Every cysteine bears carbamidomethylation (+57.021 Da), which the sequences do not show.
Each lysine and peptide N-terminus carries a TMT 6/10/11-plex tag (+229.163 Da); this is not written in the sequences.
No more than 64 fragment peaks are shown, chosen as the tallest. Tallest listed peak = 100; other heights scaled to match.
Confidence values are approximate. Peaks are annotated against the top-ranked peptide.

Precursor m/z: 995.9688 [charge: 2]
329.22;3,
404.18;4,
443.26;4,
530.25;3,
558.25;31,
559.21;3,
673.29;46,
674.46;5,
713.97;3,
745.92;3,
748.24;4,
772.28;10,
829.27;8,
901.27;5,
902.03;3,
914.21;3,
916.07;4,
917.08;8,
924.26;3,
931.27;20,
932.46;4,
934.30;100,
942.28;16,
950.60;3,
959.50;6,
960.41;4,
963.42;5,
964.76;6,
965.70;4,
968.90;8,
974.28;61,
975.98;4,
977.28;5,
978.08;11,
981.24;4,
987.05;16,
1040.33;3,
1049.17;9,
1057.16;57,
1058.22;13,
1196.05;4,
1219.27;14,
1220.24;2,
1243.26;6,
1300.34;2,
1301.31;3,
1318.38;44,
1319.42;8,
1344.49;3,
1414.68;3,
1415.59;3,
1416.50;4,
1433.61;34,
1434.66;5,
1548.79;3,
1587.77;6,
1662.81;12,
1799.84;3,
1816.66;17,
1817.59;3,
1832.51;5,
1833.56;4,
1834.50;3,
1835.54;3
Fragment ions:
- b1, 329.22
- y3, 404.18
- b2, 443.26
- a3, 530.25
- b3, 558.25
- b3 isotope, 559.21
- b4, 673.29
- b4 isotope, 674.46
- y6, 748.24
- b5, 772.28
- b6, 829.27
- b7-H2O, 924.26
- y7, 934.30
- b7, 942.28
- precursor-H2O 2+, 987.05
- b8-NH3, 1040.33
- y8, 1049.17
- b8, 1057.16
- b8 isotope, 1058.22
- y10, 1219.27
- y10 isotope, 1220.24
- y11-H2O, 1300.34
- y11-NH3, 1301.31
- y11, 1318.38
- y11 isotope, 1319.42
- b10, 1344.49
- y12-NH3, 1416.50
- y12, 1433.61
- y12 isotope, 1434.66
- b12, 1587.77
- y14, 1662.81
- b14-NH3, 1799.84
- b14, 1816.66
- b14 isotope, 1817.59
Candidate peptides: {"VNDDVGIDWTNENDR": "secure, 99%"}
Mass error: -0.0 ppm | Share of listed intensity explained: 71% | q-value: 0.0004 | Taxon: Homo sapiens

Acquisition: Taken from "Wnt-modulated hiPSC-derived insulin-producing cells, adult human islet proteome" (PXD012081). The sample material stems from Homo sapiens. The protein sample was treated with trypsin for digestion. Mass spectrometer Orbitrap Fusion, fragmentation CID. Fragment tolerance: 0.5 m/z.